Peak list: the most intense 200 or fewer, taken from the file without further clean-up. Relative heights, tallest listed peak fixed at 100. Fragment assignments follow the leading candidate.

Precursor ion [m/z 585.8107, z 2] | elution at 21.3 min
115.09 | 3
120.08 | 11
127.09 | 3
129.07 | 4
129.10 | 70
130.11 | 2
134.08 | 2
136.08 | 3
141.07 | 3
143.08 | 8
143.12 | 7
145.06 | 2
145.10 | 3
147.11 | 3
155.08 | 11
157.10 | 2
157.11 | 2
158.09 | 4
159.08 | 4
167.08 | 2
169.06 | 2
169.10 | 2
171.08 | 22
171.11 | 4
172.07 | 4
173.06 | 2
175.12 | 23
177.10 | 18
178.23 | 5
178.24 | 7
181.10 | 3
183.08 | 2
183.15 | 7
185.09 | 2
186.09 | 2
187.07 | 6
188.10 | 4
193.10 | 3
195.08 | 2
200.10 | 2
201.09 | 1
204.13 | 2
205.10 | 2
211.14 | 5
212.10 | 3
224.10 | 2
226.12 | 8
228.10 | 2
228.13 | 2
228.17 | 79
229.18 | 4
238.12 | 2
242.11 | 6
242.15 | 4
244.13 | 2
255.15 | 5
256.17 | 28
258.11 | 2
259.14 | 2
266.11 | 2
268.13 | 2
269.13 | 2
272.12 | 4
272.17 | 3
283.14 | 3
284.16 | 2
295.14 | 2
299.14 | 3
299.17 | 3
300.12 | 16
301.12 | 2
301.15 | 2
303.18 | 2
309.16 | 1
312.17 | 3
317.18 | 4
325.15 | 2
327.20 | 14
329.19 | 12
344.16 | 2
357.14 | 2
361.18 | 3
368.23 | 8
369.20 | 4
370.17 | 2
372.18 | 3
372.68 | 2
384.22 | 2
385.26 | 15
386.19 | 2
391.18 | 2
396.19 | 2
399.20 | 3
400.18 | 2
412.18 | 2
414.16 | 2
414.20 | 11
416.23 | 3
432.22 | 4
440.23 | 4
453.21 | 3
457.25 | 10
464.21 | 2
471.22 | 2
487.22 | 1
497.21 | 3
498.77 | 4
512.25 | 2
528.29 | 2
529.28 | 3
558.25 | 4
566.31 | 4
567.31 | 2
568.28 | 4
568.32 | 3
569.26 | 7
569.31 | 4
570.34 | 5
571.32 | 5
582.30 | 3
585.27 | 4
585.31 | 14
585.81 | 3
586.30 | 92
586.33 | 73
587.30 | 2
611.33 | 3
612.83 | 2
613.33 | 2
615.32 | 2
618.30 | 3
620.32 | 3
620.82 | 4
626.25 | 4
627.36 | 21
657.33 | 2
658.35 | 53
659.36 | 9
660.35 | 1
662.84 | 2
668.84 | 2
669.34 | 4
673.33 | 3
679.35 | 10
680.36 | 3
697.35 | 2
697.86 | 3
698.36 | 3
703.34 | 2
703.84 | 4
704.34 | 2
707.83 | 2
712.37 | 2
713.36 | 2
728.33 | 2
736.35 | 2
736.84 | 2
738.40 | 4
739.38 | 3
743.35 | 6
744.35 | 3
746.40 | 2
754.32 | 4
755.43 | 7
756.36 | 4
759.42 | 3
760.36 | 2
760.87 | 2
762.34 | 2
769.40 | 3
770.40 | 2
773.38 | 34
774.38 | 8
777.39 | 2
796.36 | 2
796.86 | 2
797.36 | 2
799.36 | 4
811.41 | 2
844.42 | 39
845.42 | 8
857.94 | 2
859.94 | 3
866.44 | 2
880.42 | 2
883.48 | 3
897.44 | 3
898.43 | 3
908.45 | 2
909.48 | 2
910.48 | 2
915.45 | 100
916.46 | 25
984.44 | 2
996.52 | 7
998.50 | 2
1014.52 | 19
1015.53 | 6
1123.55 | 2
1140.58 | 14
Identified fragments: 175.12 [y1 +R]; 385.26 [y3 +PL]; 571.32 [y5 +GE]; 658.35 [y6 +S]; 773.38 [y7 +D]; 844.42 [y8 +A]; 915.45 [y9 +A]; 1014.52 [y10 +V]; 157.10 [b1 +[Carbamidomethyl]-V]; 256.17 [b2 +V]; 327.20 [b3 +A]; 157.11 [y1-H2O]; 158.09 [y1-NH3]; 368.23 [y3-NH3]; 756.36 [y7-NH3]; 414.20 [y8-NH3^2+]; 897.44 [y9-H2O]; 898.43 [y9-NH3]; 129.10 [a1]; 228.17 [a2]; 585.81 [precursor^2+]; 115.09 [internal AA-CO]; 143.08 [internal AA]; 143.12 [internal VA-CO]; 145.06 [internal SG]; 159.08 [internal AD-CO]; 171.11 [internal VA]; 183.15 [internal PL-CO]; 187.07 [internal AD]; 211.14 [internal PL]; 242.15 [internal VAA]; 258.11 [internal AAD]; 130.11 [a1 isotope]; 229.18 [a2 isotope]; 659.36 [y6 isotope]; 774.38 [y7 isotope]; 845.42 [y8 isotope]; 916.46 [y9 isotope]; 1015.53 [y10 isotope]
Rank 1: [Carbamidomethyl]-VVAADSGEPLR (80%)
Measured neutral mass: 1169.607 Da

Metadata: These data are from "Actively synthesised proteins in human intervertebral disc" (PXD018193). The specimen is from Homo sapiens. Proteins were subjected to digestion with trypsin. Mass spectrometer: Orbitrap Fusion Lumos. Fragmentation method: HCD.